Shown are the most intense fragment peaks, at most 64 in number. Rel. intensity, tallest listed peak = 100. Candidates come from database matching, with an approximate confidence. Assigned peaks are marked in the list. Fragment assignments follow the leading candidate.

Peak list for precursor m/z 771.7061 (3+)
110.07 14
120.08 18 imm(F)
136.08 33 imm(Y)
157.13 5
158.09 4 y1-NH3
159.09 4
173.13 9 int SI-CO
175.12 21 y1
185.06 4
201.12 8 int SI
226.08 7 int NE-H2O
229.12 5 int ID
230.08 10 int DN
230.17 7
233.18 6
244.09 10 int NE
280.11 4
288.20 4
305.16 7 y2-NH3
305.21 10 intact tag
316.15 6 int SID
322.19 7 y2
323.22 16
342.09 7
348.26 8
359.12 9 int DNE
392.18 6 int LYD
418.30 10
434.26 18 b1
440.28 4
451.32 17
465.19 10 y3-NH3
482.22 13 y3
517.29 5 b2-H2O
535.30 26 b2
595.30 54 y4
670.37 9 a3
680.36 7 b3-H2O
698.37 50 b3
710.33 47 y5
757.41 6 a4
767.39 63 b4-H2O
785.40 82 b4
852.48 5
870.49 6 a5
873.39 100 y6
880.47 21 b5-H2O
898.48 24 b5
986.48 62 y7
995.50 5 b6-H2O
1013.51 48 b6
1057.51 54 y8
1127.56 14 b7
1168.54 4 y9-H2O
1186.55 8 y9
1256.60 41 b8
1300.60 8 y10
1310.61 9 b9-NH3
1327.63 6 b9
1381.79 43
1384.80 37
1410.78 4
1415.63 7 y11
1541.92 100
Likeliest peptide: (+304.21)-ETYSIDNEALYDIC(+57.02)FR [almost certain]
PTMs: a TMTpro tag on the N-terminus and carbamidomethylation on C14
Elemental formula: C96[13C]7H154N22[15N]2O34S
Calculated mass: 2312.0956 Da
Share of listed intensity explained: 76%
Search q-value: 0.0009
Observed mass: 2312.096 Da
Termini: one end was not made by the enzyme
Residues the ladder does not order: none

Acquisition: The biological material was derived from Rattus norvegicus. Conditions of this sample: material: hippocampus; time: aged (70 weeks old at start); tmt mix: ethanol gavage and water gavage rats; fraction: 16. Protein digestion was performed with trypsin. The mass spectrometer used for acquisition was Q Exactive HF.